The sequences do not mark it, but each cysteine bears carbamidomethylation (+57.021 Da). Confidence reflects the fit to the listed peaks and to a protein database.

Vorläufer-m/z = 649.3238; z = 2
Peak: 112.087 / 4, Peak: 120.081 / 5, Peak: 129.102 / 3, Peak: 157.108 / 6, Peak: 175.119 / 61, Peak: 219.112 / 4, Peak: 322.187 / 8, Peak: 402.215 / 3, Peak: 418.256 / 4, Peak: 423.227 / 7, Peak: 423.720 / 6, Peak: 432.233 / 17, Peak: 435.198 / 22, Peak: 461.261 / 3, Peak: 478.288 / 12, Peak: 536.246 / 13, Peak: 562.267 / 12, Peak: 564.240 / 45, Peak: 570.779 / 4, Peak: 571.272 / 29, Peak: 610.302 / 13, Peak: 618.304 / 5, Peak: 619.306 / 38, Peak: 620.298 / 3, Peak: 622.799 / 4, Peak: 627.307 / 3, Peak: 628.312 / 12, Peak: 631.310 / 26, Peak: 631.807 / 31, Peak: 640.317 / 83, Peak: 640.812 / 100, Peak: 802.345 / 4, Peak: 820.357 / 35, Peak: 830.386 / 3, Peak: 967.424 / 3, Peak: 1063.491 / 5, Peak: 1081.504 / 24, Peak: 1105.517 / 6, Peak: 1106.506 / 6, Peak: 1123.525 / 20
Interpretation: FATDRNDFRR [95%]
Modifications: none
Elemental formula: C55H84N20O17
Monoisotopic mass: 1296.6323 Da
Error: +0.6 ppm
Measured neutral mass: 1296.633 Da
Order taken from the database: F1-A2, T3-D4, R5-D7
Annotation:
m/z 175.12: y1
m/z 478.29: y3
m/z 432.23: y6^2+
m/z 219.11: b2
m/z 820.36: b7
m/z 967.42: b8
m/z 1123.53: b9
m/z 562.27: b9^2+
m/z 157.11: y1-H2O
m/z 461.26: y3-NH3
m/z 423.23: y6-H2O^2+
m/z 423.72: y6-NH3^2+
m/z 802.35: b7-H2O
m/z 1105.52: b9-H2O
m/z 1106.51: b9-NH3
m/z 640.32: precursor-H2O^2+
m/z 640.81: precursor-NH3^2+
m/z 112.09: imm(R-NH3)
m/z 120.08: imm(F)

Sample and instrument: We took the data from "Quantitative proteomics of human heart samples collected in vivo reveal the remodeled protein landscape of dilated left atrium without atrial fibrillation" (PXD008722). Origin (species): Homo sapiens. Digested with trypsin. Instrument: Q Exactive (fragmentation by HCD).